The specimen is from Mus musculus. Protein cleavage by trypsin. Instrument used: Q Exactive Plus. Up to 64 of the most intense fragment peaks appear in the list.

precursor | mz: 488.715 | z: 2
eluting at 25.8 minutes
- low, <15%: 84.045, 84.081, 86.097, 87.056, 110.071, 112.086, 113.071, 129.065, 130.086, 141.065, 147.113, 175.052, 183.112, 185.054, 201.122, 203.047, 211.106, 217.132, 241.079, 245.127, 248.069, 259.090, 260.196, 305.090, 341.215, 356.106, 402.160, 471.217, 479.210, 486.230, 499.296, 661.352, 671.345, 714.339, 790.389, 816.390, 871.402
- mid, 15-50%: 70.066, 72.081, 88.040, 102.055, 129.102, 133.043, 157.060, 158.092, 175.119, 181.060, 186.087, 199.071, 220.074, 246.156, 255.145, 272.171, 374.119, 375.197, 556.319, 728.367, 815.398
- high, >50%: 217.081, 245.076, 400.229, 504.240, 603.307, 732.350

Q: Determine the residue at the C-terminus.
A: R (arginine).

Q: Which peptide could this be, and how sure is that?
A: DEEVEEAR (prob. 99%)

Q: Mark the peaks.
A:
m/z 72.081: immonium V
m/z 84.045: immonium E-H2O
m/z 88.040: a1
m/z 102.055: immonium E
m/z 112.086: immonium R-NH3
m/z 158.092: y1-NH3
m/z 175.119: y1
m/z 217.081: a2
m/z 241.079: int EE-H2O
m/z 245.076: b2
m/z 246.156: y2
m/z 259.090: int EE
m/z 356.106: b3-H2O
m/z 374.119: b3
m/z 375.197: y3
m/z 486.230: y4-H2O
m/z 504.240: y4
m/z 603.307: y5
m/z 714.339: y6-H2O
m/z 732.350: y6

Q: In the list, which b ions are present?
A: b2 and b3.

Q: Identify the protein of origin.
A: Unconventional myosin-XVIIIa (Myo18a, Q9JMH9), residues 1590 to 1597.

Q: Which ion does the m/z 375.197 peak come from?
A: m/z 375.197: y3, the last 3 residues (EAR), charge 1+.

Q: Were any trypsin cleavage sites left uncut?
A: Missed sites: 0.